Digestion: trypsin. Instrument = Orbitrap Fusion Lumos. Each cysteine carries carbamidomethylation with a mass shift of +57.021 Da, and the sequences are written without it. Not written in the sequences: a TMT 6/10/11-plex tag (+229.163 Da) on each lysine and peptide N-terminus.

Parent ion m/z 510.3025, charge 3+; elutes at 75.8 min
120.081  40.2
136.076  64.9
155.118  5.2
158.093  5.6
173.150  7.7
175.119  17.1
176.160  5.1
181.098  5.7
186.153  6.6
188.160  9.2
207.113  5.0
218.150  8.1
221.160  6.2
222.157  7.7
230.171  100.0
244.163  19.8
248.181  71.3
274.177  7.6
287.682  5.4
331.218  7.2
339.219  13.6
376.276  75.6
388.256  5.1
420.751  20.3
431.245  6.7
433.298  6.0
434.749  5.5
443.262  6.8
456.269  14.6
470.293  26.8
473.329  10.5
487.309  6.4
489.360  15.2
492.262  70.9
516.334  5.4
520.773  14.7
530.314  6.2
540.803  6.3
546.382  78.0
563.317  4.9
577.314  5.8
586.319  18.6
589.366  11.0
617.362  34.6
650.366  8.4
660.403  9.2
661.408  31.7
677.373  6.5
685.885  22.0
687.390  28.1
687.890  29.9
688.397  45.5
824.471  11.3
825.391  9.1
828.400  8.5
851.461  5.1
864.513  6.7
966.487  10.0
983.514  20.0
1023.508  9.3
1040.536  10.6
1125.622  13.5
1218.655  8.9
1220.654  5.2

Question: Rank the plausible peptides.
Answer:
* TRFAYDGLK: 99%

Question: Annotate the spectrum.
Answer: 120.081 imm(F); 136.076 imm(Y); 230.171 intact tag; 244.163 b2^2; 331.218 b1; 376.276 y1; 434.749 b5^2; 470.293 b2-NH3; 489.360 y2; 492.262 b6^2; 520.773 b7^2; 546.382 y3; 577.314 b8^2; 617.362 b3-NH3; 661.408 y4; 688.397 b4-NH3; 824.471 y5; 851.461 b5-NH3; 966.487 b6-NH3; 983.514 b6; 1023.508 b7-NH3; 1040.536 b7

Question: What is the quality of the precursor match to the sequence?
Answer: Calculated m/z: 510.3011; error: +2.7 ppm.